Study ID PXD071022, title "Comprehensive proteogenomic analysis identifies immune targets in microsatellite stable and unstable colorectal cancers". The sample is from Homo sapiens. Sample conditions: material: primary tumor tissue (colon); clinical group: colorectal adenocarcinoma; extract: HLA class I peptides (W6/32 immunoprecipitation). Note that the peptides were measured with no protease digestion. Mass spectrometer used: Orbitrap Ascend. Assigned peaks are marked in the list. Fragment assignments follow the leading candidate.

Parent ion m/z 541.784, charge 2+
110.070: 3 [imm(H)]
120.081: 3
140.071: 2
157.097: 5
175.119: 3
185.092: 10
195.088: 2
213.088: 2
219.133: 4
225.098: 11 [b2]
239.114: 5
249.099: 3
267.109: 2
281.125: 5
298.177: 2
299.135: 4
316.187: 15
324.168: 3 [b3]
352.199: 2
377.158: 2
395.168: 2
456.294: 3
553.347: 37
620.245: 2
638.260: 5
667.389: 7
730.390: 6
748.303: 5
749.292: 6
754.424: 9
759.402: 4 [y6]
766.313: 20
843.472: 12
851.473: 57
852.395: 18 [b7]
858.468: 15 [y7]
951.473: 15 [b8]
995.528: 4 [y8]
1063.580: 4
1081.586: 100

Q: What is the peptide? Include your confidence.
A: SHVNREEVI
Conf.: 99%
Alternative assignments: none found

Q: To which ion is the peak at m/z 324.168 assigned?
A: m/z 324.168 is b3: the first 3 residues (SHV), charge 1+.

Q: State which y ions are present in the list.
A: y6, y7 and y8.